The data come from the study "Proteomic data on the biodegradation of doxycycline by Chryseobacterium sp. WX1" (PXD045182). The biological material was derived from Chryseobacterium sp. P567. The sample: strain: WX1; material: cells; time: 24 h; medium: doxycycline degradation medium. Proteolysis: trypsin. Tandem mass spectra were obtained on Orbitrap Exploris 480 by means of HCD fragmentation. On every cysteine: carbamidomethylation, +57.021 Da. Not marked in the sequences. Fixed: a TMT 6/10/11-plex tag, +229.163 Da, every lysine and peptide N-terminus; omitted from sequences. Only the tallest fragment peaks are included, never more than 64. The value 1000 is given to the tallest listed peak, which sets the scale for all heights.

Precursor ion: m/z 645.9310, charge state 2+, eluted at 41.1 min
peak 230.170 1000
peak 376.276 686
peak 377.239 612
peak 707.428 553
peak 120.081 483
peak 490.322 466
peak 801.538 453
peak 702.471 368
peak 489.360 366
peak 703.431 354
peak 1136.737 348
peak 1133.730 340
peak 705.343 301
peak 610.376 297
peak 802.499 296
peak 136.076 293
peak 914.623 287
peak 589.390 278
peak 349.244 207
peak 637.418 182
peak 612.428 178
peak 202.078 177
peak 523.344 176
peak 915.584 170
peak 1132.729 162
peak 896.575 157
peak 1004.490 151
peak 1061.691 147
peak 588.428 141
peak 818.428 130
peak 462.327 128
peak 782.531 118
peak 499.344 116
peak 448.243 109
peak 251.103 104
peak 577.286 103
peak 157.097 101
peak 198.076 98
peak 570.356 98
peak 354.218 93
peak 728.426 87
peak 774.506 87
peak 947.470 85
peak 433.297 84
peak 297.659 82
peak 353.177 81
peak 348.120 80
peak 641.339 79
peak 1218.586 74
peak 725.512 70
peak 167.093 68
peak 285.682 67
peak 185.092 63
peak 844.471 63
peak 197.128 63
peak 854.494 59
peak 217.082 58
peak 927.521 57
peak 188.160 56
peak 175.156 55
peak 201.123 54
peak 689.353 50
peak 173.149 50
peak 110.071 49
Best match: FIVNVLK
Certainty: high
Modified residues: only the fixed ones
Formula: C57[13C]8H109N11[15N]2O13
Bond coverage: 6 of 6
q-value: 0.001
Observed mass: 1289.847 Da
Annotation:
mz,ion
376.276,y1
489.360,y2
588.428,y3
702.471,y4
801.538,y5
914.623,y6
377.239,b1
490.322,b2
589.390,b3
703.431,b4
802.499,b5
915.584,b6
349.244,a1
462.327,a2
774.506,a5
637.418,precursor-NH3++
120.081,imm(F)
230.170,whole tag